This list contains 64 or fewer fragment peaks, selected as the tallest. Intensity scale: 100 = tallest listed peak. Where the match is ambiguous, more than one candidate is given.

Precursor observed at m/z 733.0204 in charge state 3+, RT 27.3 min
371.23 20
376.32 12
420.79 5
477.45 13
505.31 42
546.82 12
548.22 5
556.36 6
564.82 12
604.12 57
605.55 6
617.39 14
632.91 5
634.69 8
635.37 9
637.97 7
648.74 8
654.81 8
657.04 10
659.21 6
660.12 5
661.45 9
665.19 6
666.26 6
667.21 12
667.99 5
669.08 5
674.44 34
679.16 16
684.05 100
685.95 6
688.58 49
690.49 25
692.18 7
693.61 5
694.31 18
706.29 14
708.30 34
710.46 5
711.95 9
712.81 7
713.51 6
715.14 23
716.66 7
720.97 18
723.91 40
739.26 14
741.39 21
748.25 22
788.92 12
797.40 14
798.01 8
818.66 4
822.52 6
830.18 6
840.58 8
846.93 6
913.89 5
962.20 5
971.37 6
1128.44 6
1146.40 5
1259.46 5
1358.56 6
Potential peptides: {"[TMT6plex]-SENNSS[Phospho]NSDIVHVEK[TMT6plex]": "tentative", "[TMT6plex]-SENNS[Phospho]SNSDIVHVEK[TMT6plex]": "speculative", "[TMT6plex]-SENNSSNS[Phospho]DIVHVEK[TMT6plex]": "speculative"}
Too few site-determining ions to place the modification firmly.
Protein's organism: Homo sapiens | Neutral mass: 2196.039 Da
Matched peaks (top candidate):
y3: 604.12
y2: 505.31
b4: 674.44
b12-98(2+): 748.25
y4: 741.39
y4(2+): 371.23
b10(2+): 679.16
b12(2+): 797.40
y6(2+): 477.45
y1: 376.32
y12(3+): 546.82
y9(2+): 635.37
y5: 840.58
b11-98: 1358.56
b8-18(2+): 556.36
y11-98(2+): 713.51
b13(2+): 846.93
y5-18: 822.52
b9-98: 1146.40
y5(2+): 420.79
b10-98: 1259.46

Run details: This sample is of Homo sapiens origin. Sample conditions: strain: HEK293T; material: cells; extract: phosphopeptide enrichment (Fe-NTA); fraction: 4. Proteins were digested with trypsin. The instrument was Orbitrap Fusion Lumos, and the fragmentation method was CID. Expect fragment mass errors of up to 0.5 m/z.